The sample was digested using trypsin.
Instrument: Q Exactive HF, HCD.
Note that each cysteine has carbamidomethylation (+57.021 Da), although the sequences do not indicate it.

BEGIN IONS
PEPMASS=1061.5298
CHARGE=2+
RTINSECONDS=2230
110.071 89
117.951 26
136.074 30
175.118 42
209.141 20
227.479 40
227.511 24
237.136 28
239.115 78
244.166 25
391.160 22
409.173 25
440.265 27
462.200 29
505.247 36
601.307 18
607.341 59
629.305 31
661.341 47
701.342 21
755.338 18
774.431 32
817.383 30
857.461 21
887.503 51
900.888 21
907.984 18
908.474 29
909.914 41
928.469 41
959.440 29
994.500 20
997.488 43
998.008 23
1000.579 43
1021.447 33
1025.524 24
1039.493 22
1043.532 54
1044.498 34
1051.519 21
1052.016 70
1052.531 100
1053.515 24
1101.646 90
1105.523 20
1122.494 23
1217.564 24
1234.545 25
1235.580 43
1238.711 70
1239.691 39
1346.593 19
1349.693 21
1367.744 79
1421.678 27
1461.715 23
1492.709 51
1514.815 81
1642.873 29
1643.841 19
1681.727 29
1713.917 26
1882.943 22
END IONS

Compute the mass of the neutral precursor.
Taking the proton mass 1.00728 off the m/z and then multiplying by 2 gives 2121.045 Da.

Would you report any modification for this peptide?
No.

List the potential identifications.
GSYTAQFEHTILLRPTCK (confidence 0.90)

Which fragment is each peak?
m/z 110.071: imm. H
m/z 136.074: imm. Y
m/z 239.115: HT internal
m/z 391.160: b4-18
m/z 409.173: b4
m/z 462.200: b5-18
m/z 505.247: y4
m/z 661.341: y5
m/z 755.338: b7
m/z 774.431: y6
m/z 857.461: y14^2
m/z 887.503: y7
m/z 907.984: y15^2
m/z 908.474: b16^2
m/z 1021.447: b9
m/z 1052.531: prec-18^2
m/z 1101.646: y9
m/z 1122.494: b10
m/z 1217.564: b11-18
m/z 1235.580: b11
m/z 1238.711: y10
m/z 1367.744: y11
m/z 1461.715: b13
m/z 1514.815: y12
m/z 1642.873: y13
m/z 1713.917: y14

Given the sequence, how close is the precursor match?
Against the calculated m/z of 1061.5411, the error is -10.7 ppm.